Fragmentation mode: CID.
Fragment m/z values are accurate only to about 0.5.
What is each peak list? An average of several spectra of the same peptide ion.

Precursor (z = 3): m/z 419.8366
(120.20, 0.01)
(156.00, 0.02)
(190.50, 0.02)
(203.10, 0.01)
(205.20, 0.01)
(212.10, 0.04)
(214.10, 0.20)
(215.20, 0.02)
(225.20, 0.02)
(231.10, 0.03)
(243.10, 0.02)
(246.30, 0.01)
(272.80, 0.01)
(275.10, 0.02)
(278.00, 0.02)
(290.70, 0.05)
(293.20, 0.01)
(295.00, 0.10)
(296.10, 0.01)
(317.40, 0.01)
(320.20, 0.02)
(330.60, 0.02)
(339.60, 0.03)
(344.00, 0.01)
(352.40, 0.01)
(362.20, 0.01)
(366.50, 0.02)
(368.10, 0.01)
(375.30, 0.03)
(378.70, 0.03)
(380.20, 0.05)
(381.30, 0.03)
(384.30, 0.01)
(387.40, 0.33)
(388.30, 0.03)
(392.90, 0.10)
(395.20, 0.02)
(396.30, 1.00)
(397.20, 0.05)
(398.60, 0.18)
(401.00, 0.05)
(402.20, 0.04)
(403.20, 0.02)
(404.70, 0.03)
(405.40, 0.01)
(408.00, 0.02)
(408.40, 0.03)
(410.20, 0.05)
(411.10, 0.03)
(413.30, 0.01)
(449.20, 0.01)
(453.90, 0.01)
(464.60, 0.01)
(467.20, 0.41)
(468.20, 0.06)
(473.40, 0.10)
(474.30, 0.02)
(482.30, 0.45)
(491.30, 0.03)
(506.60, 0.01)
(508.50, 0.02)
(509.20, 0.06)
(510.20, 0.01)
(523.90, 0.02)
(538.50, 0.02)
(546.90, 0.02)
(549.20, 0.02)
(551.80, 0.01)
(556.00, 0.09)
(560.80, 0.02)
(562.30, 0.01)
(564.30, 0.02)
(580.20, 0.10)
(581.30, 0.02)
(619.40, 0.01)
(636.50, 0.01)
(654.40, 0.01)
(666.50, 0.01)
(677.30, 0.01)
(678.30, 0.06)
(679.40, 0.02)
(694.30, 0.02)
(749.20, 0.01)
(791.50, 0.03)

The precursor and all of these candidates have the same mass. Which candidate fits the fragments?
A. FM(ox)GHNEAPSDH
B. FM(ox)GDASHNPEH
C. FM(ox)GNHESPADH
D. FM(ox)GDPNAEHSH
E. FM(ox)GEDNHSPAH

FM(ox)GDPNAEHSH, listed as D. Count the b and y ions that match: 9 for A, 13 for B, 10 for C, 21 for D and 10 for E.

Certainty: almost certain
Peak labels: 156.00: y1; 243.10: y2; 290.70: y5²⁺; 295.00: b2; 375.30: b7²⁺; 380.20: y3; 387.40: y7-H2O²⁺; 396.30: y7²⁺; 467.20: b4; 468.20: b4+i; 473.40: y9-H2O²⁺; 482.30: y9²⁺; 491.30: y4-H2O; 509.20: y4; 510.20: y4+i; 556.00: y10²⁺; 580.20: y5; 581.30: y5+i; 678.30: b6; 679.40: b6+i; 791.50: y7